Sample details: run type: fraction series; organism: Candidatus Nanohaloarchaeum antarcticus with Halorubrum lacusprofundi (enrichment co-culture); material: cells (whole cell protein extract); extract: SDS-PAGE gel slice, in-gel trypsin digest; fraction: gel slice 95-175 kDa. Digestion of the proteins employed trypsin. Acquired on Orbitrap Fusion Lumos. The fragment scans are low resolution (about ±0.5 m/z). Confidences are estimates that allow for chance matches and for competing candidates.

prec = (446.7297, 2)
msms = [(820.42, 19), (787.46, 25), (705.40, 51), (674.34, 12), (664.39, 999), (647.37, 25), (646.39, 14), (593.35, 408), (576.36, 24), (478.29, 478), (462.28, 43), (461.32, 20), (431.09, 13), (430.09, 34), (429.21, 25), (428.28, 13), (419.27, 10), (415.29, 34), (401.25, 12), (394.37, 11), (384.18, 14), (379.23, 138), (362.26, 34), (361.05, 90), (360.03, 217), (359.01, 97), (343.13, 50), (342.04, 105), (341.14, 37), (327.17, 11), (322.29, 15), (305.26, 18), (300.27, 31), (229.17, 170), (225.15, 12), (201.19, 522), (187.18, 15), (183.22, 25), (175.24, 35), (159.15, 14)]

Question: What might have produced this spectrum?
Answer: DLADVGFR
Estimated confidence: 99%

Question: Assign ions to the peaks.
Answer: 175.24: y1, 201.19: a2, 229.17: b2, 300.27: b3, 379.23: y3, 415.29: b4, 478.29: y4, 576.36: y5-NH3, 593.35: y5, 647.37: y6-NH3, 664.39: y6